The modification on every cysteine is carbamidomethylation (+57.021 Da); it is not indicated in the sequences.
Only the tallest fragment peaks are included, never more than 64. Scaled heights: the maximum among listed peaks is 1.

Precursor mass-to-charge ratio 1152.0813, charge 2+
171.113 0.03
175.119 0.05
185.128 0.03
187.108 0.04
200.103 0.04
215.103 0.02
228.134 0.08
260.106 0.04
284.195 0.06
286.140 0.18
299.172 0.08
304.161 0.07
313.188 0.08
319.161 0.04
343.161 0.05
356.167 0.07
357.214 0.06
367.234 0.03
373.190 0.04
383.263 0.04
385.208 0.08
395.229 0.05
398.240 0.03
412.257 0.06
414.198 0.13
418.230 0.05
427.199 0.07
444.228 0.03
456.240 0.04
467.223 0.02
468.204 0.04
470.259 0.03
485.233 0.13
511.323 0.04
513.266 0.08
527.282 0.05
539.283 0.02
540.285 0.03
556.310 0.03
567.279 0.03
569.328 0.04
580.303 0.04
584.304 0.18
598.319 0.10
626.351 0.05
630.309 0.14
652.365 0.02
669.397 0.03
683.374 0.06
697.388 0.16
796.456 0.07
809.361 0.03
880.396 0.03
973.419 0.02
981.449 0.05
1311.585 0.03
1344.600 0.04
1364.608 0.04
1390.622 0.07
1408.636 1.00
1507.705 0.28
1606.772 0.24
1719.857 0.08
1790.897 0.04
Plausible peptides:
1. VADVQAIVVPCGITASSTTEER [very strong]
Elemental formula: C96H163N27O36S
Monoisotopic mass: 2302.1475 Da
Mass error: +0.2 ppm
Explained intensity: 72%
Backbone bonds with an ion: 14 of 21
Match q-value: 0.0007
Interpreted peaks:
171.113 0.03 b2
175.119 0.05 y1
185.128 0.03 AI internal
187.108 0.04 DV-CO internal
200.103 0.04 QA internal
215.103 0.02 DV internal
228.134 0.08 VQ internal
260.106 0.04 ?
284.195 0.06 AIV internal
286.140 0.18 b3
299.172 0.08 VQA internal
304.161 0.07 y2
313.188 0.08 QAI internal
319.161 0.04 ?
343.161 0.05 DVQ internal
356.167 0.07 ?
357.214 0.06 a4
367.234 0.03 ?
373.190 0.04 ?
383.263 0.04 AIVV internal
385.208 0.08 b4
395.229 0.05 ?
398.240 0.03 ?
412.257 0.06 VQAI internal
414.198 0.13 ADVQ internal
418.230 0.05 ?
427.199 0.07 ?
444.228 0.03 ?
456.240 0.04 ?
467.223 0.02 ?
468.204 0.04 ?
470.259 0.03 ?
485.233 0.13 ?
511.323 0.04 ?
513.266 0.08 b5
527.282 0.05 ?
539.283 0.02 ?
540.285 0.03 ?
556.310 0.03 a6
567.279 0.03 b6-NH3
569.328 0.04 ?
580.303 0.04 ?
584.304 0.18 b6
598.319 0.10 ?
626.351 0.05 ?
630.309 0.14 ?
652.365 0.02 ?
669.397 0.03 a7
683.374 0.06 ?
697.388 0.16 b7
796.456 0.07 b8
809.361 0.03 y7
880.396 0.03 y8
973.419 0.02 ?
981.449 0.05 y9
1311.585 0.03 y12
1344.600 0.04 ?
1364.608 0.04 ?
1390.622 0.07 y13-H2O
1408.636 1.00 y13
1507.705 0.28 y14
1606.772 0.24 y15
1719.857 0.08 y16
1790.897 0.04 y17

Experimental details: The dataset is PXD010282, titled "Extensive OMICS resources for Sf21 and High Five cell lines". Organisms in this study: Spodoptera frugiperda and Trichoplusia ni. Experimental condition: strain: Sf21; material: cells; extract: tryptic peptides, high pH reversed-phase prefractionated; method: MaxQuant Andromeda peak list, HCD FTMS. Enzyme: trypsin. These are deconvoluted peaks, so an ion of higher charge, the precursor included, can appear at its 1+ m/z.